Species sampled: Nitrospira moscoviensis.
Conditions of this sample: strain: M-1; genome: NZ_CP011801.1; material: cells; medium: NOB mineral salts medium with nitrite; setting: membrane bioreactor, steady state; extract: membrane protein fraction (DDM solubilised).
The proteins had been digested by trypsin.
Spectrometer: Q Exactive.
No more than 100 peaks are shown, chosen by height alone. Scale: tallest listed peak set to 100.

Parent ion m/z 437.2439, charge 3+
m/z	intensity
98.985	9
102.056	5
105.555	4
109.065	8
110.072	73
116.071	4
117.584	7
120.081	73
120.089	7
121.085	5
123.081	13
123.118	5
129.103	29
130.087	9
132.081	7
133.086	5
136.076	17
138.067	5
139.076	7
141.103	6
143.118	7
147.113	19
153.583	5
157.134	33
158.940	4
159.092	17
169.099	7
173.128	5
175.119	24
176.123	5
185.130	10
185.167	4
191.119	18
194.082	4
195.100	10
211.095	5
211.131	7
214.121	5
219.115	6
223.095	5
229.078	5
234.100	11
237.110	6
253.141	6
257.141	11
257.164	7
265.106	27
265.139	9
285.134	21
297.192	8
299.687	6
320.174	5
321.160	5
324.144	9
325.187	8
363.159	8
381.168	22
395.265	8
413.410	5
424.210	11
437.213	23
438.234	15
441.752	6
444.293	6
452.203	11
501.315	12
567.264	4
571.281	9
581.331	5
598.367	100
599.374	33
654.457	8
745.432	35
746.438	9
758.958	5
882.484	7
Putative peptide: LAGWHFPGGIVR
Match probability: 99%
Lower-ranked matches: -
Modifications: none; Formula: C63H92N18O13; Mass error: +0.6 ppm; Share of listed intensity explained: 55%; Protein: Putative CRISPR-associated protein Cas8a1/Csx13 (NITMOv2_1505, A0A0K2GAE4); Residues: 151-162; Species: Nitrospira moscoviensis; Stretches of unproven order: L1-A2, G3-W4, G9-V11
Fragment matches:
imm H	110.07
imm F	120.08
imm F isotope	121.09
a2+	157.13
imm W	159.09
y1+	175.12
y1+ isotope	176.12
b2+	185.13
int HF-CO	257.14
y2-NH3+	257.16
int HF	285.13
y6++	299.69
int WH	324.14
int PGGI	325.19
int GWH	381.17
y8++	441.75
y4+	444.29
int AGWH	452.20
y5+	501.32
y6+	598.37
y6+ isotope	599.37
y7+	745.43
y7+ isotope	746.44